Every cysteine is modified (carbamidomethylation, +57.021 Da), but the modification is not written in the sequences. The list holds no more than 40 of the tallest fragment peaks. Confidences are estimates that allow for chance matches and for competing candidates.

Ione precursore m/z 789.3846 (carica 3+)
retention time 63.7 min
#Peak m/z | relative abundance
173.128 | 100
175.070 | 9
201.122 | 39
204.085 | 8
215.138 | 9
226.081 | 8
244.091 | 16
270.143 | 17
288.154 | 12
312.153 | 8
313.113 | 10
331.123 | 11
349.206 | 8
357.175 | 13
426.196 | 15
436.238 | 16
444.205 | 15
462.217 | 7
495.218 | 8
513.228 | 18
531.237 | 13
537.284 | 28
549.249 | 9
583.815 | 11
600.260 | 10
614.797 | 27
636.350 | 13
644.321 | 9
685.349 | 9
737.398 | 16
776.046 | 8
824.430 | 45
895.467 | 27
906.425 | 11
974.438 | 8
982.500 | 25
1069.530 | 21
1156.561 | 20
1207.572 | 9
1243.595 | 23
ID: SISSSSLSSSSLSSSSASTVTSTTK [near certain, 99%]
Mods: none
Error: -1.0 ppm
Backbone bonds with an ion: 15 of 24
Species: Sparus aurata
Neutral mass: 2365.132 Da
Assignments:
  173.13 a2
  175.07 int(SS)
  201.12 b2
  270.14 b3-H2O
  288.15 b3
  349.21 y3
  357.18 b4-H2O
  436.24 y4
  444.21 b5-H2O
  462.22 b5
  531.24 b6-H2O
  537.28 y5
  549.25 b6
  636.35 y6
  644.32 b7-H2O
  737.40 y7
  824.43 y8
  895.47 y9
  982.50 y10
  1069.53 y11
  1156.56 y12
  1243.60 y13

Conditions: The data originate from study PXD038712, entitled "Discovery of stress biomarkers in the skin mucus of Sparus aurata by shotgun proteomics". Biological source: Sparus aurata. Experimental condition: material: skin mucus; treatment: hypoxia. Protein cleavage by trypsin. Acquisition instrument: Q Exactive.